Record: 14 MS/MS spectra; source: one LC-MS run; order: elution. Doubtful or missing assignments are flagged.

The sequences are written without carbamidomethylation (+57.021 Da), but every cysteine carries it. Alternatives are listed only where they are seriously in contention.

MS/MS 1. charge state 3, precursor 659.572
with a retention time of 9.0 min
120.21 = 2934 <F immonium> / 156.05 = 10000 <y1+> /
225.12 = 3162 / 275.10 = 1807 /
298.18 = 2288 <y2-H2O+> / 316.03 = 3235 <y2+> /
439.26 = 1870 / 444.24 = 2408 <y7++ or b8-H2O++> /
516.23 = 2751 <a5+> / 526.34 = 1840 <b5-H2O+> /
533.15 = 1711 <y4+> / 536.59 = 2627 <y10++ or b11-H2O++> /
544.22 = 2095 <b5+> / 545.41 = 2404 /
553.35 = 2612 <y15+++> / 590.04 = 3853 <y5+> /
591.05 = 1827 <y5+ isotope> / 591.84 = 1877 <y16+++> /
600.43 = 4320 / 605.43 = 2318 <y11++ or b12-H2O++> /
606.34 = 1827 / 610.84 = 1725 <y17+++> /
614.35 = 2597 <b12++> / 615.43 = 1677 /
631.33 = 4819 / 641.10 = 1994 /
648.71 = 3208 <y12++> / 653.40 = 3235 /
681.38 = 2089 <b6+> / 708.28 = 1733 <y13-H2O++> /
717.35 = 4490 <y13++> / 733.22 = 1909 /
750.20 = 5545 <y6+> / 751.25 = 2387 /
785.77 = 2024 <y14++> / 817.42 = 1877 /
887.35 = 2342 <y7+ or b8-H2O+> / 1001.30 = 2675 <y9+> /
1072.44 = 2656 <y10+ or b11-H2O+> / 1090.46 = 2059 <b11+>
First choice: FGDSHHSHAGGHCGGCCH (very high)
Explained intensity: 70%
Residues the ladder does not order: S7-A9, G15-C16

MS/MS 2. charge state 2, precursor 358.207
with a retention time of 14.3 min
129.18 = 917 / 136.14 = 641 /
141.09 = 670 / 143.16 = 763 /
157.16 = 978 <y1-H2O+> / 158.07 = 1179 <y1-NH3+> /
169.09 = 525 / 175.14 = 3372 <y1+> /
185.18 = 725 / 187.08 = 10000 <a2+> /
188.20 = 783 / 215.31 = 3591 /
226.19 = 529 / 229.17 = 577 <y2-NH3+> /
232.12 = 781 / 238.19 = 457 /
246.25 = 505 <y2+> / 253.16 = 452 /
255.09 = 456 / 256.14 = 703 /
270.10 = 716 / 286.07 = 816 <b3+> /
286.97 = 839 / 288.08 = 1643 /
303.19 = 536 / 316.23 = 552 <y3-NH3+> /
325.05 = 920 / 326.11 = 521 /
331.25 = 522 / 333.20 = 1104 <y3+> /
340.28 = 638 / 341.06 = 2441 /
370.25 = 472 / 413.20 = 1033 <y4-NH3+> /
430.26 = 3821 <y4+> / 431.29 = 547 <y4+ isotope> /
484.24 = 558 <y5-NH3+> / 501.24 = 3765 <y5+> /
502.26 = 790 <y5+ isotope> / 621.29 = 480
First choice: TLAPSAR (high)
Explained intensity: 58%
Residues the ladder does not order: T1-L2

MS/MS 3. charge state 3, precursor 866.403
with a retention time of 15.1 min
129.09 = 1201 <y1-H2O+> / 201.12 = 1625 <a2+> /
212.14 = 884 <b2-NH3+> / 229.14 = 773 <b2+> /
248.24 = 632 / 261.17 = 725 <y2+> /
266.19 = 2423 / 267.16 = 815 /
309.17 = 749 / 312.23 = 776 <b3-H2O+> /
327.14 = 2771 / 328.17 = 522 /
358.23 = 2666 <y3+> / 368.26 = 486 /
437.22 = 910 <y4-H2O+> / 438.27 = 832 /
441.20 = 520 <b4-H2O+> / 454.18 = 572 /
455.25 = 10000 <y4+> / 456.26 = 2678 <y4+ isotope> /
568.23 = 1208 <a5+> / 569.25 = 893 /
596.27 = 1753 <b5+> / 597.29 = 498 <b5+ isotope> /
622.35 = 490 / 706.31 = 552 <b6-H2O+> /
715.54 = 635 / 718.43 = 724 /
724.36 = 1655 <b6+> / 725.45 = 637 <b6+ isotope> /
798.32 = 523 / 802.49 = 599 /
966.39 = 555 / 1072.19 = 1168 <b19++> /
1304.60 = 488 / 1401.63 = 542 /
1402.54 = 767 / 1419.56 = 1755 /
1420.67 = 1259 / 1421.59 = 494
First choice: DLTEHKPSVSNHTQDHSNDPPNK (high)
Explained intensity: 61%
Residues the ladder does not order: D1-L2, T3-H5, P7-D19, N22-K23

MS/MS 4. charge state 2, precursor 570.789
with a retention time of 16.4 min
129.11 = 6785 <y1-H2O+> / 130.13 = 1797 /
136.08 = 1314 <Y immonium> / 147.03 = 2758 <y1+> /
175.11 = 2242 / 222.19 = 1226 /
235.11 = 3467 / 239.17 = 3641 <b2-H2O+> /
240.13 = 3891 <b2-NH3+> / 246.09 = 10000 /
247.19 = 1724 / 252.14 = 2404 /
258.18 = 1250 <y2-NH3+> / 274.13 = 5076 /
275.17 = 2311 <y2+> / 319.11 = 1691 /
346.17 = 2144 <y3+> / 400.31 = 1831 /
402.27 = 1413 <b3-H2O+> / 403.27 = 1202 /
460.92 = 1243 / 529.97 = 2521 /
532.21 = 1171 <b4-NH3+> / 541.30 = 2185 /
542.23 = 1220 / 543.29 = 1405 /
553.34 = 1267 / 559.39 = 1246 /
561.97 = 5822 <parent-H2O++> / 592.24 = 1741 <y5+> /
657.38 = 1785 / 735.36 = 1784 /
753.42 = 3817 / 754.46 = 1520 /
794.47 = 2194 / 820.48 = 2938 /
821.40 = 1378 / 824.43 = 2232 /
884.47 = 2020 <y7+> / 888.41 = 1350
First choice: QKYEVM[Oxidation]AQK (very high)
Explained intensity: 37%
Residues the ladder does not order: Q1-K2, Y3-E4, V5-M6

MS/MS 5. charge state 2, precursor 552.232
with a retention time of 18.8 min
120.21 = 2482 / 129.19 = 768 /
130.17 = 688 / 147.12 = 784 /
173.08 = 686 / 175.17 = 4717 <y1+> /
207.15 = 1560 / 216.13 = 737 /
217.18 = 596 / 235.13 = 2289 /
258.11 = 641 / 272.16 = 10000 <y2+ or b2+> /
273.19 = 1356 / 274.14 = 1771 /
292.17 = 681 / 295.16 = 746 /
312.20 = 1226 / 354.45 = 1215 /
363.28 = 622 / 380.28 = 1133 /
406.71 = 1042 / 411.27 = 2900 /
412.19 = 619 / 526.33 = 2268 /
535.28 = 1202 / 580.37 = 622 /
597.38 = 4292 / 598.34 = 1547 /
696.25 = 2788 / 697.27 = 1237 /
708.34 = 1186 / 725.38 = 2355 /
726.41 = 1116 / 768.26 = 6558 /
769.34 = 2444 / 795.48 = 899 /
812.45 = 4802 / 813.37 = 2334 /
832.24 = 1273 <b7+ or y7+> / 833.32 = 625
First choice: [Gln->pyro-Glu]-QCSICEAPR (low)

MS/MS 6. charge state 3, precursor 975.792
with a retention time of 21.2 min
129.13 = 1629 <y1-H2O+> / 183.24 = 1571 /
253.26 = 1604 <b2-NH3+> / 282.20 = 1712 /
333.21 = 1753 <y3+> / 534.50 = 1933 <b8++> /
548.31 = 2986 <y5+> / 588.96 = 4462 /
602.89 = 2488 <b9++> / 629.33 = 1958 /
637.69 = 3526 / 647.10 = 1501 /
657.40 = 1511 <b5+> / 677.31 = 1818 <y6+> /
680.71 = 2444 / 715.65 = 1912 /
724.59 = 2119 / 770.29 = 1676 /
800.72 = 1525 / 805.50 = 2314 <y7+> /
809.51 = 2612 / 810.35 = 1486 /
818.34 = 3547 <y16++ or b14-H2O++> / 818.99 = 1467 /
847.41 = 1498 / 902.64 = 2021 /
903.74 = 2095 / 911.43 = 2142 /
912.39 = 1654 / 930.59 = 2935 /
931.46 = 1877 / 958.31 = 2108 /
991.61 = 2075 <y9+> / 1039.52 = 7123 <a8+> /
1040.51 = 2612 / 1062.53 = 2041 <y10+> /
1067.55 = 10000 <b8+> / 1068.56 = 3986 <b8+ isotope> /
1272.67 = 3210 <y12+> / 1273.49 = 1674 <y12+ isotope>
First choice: IREEELCHHSSSSTPLAADKESQGEK (very high)
Explained intensity: 51%
Residues the ladder does not order: I1-E5, L6-H8, S10-T14, P15-L16, A18-D19, S22-Q23, G24-K26

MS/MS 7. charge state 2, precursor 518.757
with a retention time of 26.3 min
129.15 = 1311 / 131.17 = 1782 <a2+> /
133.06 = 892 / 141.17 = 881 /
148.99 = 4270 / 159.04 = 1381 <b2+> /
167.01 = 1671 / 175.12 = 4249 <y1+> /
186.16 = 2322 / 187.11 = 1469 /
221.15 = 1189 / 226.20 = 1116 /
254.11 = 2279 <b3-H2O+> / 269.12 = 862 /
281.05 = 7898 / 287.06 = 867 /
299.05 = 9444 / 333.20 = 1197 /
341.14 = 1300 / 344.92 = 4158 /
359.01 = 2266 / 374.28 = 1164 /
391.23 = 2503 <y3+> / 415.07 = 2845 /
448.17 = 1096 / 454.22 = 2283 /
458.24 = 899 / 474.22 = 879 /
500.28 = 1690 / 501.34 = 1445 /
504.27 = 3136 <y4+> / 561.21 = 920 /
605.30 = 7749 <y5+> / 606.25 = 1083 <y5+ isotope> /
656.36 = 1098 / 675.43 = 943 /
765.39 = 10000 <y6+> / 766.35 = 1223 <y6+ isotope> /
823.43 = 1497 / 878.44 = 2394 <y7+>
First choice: GTLCTISER (very high)
Explained intensity: 39%
Residues the ladder does not order: G1-T2, S7-E8

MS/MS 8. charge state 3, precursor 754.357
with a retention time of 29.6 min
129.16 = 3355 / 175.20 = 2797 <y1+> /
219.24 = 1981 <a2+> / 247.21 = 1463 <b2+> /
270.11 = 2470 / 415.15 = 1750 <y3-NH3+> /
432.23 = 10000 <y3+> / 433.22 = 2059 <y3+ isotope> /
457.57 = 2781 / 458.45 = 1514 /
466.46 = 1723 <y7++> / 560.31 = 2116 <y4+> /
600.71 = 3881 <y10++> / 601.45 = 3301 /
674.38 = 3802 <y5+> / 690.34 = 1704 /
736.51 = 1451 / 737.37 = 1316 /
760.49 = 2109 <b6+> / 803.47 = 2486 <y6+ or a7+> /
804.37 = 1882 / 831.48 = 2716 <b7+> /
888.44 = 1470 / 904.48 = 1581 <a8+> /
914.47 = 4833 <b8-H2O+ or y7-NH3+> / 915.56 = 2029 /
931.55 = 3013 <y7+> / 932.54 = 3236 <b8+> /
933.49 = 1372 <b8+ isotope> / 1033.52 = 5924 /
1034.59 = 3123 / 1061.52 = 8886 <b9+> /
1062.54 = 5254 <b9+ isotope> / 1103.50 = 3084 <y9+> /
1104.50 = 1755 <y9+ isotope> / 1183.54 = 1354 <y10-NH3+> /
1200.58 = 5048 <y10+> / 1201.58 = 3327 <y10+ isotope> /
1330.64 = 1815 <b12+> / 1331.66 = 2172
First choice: FVLRDEATEPGDQENKPCR (very high)
Explained intensity: 71%
Residues the ladder does not order: F1-V2, L3-E6, G11-D12, Q13-E14, P17-C18

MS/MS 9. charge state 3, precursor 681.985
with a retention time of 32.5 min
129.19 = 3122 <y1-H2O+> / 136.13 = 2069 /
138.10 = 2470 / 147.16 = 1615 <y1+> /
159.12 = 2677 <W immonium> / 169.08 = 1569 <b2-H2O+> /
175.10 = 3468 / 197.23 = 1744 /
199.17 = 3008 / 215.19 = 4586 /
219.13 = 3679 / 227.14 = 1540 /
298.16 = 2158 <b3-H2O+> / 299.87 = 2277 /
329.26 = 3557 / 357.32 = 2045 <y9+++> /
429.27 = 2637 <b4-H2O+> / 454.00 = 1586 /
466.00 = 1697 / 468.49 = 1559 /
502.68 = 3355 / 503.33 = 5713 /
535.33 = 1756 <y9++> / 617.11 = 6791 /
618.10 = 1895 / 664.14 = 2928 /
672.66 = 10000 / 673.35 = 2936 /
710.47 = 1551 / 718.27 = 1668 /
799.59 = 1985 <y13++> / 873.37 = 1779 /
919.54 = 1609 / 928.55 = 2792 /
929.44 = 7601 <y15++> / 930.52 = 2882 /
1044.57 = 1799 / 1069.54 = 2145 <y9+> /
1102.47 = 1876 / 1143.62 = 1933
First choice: VSEMWNEVHEEKEQAAK (high)
Explained intensity: 26%
Residues the ladder does not order: V1-S2, E3-M4, W5-V8, H9-A16

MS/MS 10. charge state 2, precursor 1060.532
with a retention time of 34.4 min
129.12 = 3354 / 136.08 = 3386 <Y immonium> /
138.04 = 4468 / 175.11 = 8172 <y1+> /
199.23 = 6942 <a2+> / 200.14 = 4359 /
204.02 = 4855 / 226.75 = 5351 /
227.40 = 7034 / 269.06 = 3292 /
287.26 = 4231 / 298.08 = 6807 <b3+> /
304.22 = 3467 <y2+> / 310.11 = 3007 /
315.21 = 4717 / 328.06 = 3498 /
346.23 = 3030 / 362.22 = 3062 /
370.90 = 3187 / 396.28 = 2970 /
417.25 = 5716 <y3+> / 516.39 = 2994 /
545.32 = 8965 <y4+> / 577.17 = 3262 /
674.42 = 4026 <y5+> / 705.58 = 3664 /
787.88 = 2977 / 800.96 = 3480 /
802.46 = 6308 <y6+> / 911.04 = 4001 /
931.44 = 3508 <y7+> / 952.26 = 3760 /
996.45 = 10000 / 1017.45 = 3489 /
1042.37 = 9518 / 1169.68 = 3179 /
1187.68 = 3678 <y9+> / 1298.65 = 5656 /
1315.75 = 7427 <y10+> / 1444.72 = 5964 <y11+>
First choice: LLAQSYEQQQEQEKLER (very high)
Explained intensity: 39%
Residues the ladder does not order: L1-A3, Q4-Y6

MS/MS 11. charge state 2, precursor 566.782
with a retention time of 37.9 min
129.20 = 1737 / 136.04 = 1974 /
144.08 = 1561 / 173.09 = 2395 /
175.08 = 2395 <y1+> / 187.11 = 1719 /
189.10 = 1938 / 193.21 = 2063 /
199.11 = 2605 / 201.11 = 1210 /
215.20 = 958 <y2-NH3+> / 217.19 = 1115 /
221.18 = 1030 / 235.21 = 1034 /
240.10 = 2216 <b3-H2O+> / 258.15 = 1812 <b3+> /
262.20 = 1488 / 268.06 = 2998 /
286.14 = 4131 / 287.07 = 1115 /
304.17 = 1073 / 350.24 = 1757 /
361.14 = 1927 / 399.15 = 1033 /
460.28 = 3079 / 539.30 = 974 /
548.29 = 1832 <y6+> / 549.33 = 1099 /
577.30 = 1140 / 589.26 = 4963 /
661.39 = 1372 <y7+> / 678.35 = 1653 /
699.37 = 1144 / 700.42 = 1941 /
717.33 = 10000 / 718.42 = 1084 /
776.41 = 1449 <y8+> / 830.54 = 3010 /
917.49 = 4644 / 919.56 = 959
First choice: GSLVDIGSGDGR (high)
Explained intensity: 14%
Residues the ladder does not order: G1-L3, G7-G11

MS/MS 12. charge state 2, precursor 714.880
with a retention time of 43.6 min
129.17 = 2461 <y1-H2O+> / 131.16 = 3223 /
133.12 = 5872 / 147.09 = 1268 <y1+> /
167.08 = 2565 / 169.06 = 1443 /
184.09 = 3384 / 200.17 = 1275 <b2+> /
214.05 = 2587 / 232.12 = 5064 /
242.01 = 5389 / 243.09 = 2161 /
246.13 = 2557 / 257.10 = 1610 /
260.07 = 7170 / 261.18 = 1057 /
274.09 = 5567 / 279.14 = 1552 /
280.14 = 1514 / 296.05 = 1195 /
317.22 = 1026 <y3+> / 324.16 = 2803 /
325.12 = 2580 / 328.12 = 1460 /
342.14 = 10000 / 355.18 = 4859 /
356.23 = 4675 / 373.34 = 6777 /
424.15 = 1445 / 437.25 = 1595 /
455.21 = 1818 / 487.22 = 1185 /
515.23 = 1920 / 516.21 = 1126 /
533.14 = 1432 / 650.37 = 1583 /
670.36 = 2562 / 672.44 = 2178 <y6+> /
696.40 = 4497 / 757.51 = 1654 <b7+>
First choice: KADTDLLPEEIGK (high)
Explained intensity: 8%
Residues the ladder does not order: K1-A2, D3-L7, P8-E10, I11-G12

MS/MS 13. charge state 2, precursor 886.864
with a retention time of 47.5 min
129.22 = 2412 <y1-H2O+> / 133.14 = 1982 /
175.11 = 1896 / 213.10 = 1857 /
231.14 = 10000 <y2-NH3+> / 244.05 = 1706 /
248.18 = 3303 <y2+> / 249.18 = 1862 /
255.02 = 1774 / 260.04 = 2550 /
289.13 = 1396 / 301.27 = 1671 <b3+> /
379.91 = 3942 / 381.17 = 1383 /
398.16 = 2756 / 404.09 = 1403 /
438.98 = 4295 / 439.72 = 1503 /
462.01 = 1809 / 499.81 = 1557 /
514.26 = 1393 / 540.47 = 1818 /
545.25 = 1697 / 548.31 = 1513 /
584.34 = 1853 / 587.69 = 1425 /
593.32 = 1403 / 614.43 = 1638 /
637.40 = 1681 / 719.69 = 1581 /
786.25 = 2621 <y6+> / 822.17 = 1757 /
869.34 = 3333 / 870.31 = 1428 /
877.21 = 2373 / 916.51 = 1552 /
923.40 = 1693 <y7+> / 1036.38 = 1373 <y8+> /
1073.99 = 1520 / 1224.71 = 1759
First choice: GDQCEFLHEYDMTK (high)
Explained intensity: 27%
Residues the ladder does not order: G1-Q3, C4-F6, E9-M12, T13-K14

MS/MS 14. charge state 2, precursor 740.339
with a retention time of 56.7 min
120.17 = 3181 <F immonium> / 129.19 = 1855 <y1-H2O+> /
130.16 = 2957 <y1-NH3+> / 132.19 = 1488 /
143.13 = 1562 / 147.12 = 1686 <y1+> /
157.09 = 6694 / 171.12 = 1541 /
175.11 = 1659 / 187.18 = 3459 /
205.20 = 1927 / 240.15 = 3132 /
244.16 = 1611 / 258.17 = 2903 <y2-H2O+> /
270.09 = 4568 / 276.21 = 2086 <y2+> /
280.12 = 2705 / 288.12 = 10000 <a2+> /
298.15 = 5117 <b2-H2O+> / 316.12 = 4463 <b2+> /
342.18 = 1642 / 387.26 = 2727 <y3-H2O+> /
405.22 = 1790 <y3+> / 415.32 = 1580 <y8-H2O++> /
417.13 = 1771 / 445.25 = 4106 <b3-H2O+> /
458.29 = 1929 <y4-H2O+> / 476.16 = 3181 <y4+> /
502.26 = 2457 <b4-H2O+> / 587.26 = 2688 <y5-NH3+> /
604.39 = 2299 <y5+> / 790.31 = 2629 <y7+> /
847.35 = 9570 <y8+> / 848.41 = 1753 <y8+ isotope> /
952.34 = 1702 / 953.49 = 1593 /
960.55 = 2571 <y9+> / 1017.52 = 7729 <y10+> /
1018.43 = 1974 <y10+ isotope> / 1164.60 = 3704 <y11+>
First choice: EWFGLGGEQAEEK (very high)
Explained intensity: 70%
Residues the ladder does not order: E1-W2, G7-E8

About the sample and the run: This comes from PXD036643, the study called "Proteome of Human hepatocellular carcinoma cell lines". The sample under study is from Homo sapiens. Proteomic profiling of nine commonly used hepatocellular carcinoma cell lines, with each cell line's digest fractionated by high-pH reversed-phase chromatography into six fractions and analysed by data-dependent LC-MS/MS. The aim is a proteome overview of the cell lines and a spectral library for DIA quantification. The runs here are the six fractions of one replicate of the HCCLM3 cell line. Enzymatic digestion was performed using trypsin. The instrument in this experiment was Q Exactive HF; ions were fragmented by HCD. MS2 resolution: low (0.5 m/z tolerance).